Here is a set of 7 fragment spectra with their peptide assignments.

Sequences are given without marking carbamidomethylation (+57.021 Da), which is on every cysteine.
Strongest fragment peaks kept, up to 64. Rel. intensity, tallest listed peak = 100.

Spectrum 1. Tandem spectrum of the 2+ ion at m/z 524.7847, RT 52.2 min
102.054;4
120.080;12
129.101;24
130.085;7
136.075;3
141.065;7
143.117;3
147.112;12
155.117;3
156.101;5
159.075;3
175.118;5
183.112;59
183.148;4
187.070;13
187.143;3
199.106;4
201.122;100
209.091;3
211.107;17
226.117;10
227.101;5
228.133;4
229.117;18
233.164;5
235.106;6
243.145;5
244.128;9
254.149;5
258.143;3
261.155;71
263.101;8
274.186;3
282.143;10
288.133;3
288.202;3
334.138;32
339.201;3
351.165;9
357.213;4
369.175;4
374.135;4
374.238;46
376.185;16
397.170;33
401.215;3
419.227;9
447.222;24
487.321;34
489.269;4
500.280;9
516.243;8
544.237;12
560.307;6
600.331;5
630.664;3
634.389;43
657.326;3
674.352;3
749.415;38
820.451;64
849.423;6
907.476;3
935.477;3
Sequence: EVADFLINK, 99%
Neutral mass: 1047.555 Da | Order not fixed by the main ion series: E1-V2
Peaks accounted for:
147.112 y1
261.155 y2
374.238 y3
487.321 y4
634.389 y5
749.415 y6
820.451 y7
229.117 b2
129.101 y1-H2O
130.085 y1-NH3
243.145 y2-H2O
244.128 y2-NH3
357.213 y3-NH3
211.107 b2-H2O
282.143 b3-H2O
397.170 b4-H2O
544.237 b5-H2O
657.326 b6-H2O
102.054 a1
201.122 a2
159.075 AD-CO internal
187.070 AD internal
228.133 IN internal
235.106 DF-CO internal
263.101 DF internal
334.138 ADF internal
376.185 DFL internal
447.222 ADFL internal
489.269 DFLI internal
120.080 Imm-F

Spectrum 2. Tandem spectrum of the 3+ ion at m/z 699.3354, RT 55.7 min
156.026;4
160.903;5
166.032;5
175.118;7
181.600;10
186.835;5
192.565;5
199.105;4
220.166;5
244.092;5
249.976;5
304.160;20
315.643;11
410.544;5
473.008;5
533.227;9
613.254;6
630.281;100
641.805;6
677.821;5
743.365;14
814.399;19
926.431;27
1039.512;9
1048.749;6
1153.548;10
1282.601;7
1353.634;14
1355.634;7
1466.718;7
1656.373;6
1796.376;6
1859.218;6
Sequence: LDRWEPELNEAIPNDER, 99%
Neutral mass: 2094.984 Da | Order not fixed by the main ion series: L1-E7, N14-D15
Peaks accounted for:
175.118 y1
304.160 y2
533.227 y4
630.281 y5
315.643 y5++
743.365 y6
814.399 y7
926.431 b7
1039.512 b8
1153.548 b9
1282.601 b10
641.805 b10++
1353.634 b11
1466.718 b12
613.254 y5-NH3
244.092 NE internal

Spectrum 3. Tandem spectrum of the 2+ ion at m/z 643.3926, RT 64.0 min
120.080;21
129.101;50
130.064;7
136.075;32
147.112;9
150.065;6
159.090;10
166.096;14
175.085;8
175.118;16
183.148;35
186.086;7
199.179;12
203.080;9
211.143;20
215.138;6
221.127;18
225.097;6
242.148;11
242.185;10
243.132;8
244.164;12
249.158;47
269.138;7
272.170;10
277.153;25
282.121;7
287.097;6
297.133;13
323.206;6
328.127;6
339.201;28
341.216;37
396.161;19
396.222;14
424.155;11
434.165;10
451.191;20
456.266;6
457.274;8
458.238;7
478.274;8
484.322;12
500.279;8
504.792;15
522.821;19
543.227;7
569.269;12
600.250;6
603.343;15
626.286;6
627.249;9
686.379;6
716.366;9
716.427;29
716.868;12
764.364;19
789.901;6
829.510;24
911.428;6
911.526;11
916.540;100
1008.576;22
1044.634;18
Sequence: GALKSILSELVR, 99%
Neutral mass: 1284.771 Da | Order not fixed by the main ion series: G1-L3, S8-V11
Peaks accounted for:
175.118 y1
603.343 y5
716.427 y6
829.510 y7
916.540 y8
1044.634 y9
522.821 y9++
242.148 b3
457.274 b5

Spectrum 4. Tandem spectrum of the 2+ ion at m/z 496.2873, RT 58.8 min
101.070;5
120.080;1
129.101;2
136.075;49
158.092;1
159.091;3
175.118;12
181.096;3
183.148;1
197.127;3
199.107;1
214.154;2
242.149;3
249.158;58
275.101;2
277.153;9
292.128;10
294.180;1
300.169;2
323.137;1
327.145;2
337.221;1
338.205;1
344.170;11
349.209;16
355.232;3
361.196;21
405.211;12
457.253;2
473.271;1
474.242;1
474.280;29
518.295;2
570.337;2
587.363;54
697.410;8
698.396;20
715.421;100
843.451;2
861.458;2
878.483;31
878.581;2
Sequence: LYQLIWR, 99%
Neutral mass: 990.560 Da | Order not fixed by the main ion series: none
Peaks accounted for:
175.118 y1
361.196 y2
474.280 y3
587.363 y4
715.421 y5
878.483 y6
277.153 b2
405.211 b3
518.295 b4
158.092 y1-NH3
344.170 y2-NH3
457.253 y3-NH3
570.337 y4-NH3
698.396 y5-NH3
861.458 y6-NH3
249.158 a2
214.154 QL-CO internal
242.149 QL internal
292.128 YQ internal
300.169 IW internal
355.232 QLI internal
101.070 Imm-Q
136.075 Imm-Y
159.091 Imm-W

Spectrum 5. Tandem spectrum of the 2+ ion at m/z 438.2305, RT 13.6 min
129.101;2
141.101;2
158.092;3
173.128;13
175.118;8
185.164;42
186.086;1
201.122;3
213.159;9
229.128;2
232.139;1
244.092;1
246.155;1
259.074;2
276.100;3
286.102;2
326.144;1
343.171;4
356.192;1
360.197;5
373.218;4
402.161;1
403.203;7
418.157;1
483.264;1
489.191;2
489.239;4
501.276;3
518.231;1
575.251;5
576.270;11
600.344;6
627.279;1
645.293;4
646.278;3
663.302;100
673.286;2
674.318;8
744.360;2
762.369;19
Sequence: IVSSENAR, 99%
Neutral mass: 874.446 Da | Order not fixed by the main ion series: none
Peaks accounted for:
175.118 y1
246.155 y2
360.197 y3
489.239 y4
576.270 y5
663.302 y6
762.369 y7
213.159 b2
158.092 y1-NH3
229.128 y2-NH3
343.171 y3-NH3
645.293 y6-H2O
646.278 y6-NH3
744.360 y7-H2O
185.164 a2
186.086 NA internal
244.092 EN internal
402.161 SENA internal
418.157 SSEN internal

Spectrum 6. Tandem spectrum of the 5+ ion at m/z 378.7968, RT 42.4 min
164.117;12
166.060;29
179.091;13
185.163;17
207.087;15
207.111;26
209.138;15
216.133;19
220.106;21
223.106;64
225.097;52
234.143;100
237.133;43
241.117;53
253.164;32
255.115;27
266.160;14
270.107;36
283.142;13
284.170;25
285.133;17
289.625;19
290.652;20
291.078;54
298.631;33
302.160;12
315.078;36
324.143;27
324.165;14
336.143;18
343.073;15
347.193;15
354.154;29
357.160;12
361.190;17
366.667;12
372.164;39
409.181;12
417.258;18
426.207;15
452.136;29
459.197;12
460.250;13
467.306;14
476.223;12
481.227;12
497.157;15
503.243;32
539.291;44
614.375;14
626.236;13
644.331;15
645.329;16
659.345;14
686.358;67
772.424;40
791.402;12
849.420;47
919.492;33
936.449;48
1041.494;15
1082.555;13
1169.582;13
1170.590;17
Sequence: LVHSFHSYFLRPGDSK, 90%
Neutral mass: 1888.948 Da | Order not fixed by the main ion series: L1-H6, P12-D14, S15-K16
Peaks accounted for:
234.143 y2
503.243 y5
659.345 y6
772.424 y7
919.492 y8
460.250 y8++
1082.555 y9
1169.582 y10
361.190 b6++
216.133 y2-H2O
185.163 a2
270.107 PGD internal
324.165 VHS internal
354.154 HSF-H2O internal
372.164 HSF internal
417.258 FLR internal
426.207 RPGD internal
459.197 SFHS internal
1170.590 y10 M+1

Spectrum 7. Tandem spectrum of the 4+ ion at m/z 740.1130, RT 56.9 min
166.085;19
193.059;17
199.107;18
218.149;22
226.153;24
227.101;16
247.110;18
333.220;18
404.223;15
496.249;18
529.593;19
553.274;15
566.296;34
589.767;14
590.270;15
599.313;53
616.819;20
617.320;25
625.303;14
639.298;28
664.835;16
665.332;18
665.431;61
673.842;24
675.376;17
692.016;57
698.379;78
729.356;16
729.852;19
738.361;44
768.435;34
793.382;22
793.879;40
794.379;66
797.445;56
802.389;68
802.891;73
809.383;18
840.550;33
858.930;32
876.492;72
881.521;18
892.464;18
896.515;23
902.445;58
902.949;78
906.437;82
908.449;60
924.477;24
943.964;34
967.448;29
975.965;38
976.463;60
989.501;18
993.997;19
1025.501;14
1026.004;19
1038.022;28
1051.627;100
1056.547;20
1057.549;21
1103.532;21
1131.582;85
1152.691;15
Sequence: VM[Oxidation]KEFASVVM[Oxidation]SLQENTPKPQNASAYR, 99%
Neutral mass: 2956.423 Da | Order not fixed by the main ion series: V1-M2, K3-S7, P17-K18, P19-A22, S23-R26
Peaks accounted for:
496.249 y4
906.437 y8
1131.582 y10
566.296 y10++
616.819 y11++
673.842 y12++
738.361 y13++
802.389 y14++
858.930 y15++
902.445 y16++
975.965 y17++
1025.501 y18++
247.110 b2
809.383 b7
908.449 b8
664.835 y12-H2O++
665.332 y12-NH3++
729.356 y13-H2O++
729.852 y13-NH3++
793.382 y14-H2O++
793.879 y14-NH3++
943.964 y17-CH4SO++
967.448 y17-NH3++
989.501 b9-H2O
617.320 y11++ M+1
794.379 y14-NH3++ M+1
802.891 y14++ M+1
902.949 y16++ M+1
976.463 y17++ M+1
1026.004 y18++ M+1

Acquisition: Protease: trypsin. MS2 spectra: HCD, acquired on Orbitrap Fusion Lumos.